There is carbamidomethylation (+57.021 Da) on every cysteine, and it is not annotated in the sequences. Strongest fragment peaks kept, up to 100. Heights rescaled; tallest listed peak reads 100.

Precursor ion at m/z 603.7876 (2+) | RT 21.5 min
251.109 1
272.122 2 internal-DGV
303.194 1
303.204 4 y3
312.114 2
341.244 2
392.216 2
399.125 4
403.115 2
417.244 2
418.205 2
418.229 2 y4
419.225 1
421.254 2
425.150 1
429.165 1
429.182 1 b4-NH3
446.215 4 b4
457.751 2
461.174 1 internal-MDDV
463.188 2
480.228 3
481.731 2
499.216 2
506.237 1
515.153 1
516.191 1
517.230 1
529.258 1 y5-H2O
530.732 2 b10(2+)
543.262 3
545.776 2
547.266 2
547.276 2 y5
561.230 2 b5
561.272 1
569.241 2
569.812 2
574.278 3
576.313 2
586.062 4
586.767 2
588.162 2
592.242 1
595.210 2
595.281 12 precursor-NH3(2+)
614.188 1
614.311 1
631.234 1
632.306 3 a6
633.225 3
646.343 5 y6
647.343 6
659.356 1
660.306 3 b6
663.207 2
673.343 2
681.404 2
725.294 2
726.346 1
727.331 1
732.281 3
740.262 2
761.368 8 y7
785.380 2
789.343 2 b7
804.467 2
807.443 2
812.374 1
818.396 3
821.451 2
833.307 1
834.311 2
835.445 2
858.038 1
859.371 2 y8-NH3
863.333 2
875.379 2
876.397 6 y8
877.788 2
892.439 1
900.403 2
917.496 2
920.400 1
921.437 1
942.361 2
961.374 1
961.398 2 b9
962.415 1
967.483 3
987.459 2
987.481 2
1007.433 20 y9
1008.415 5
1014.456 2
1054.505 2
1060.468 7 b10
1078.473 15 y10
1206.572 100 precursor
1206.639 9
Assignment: KAMDDVEDGVK
Estimated probability: 99%
Modifications: none
Elemental formula: C49H83N13O20S
Mass error: +0.7 ppm
Residues whose order the peaks leave open: none

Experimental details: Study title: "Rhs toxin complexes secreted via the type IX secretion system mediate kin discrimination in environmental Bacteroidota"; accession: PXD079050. Organism: Chryseobacterium nematophagum. Proteolysis was carried out with trypsin. Source instrument: timsTOF HT.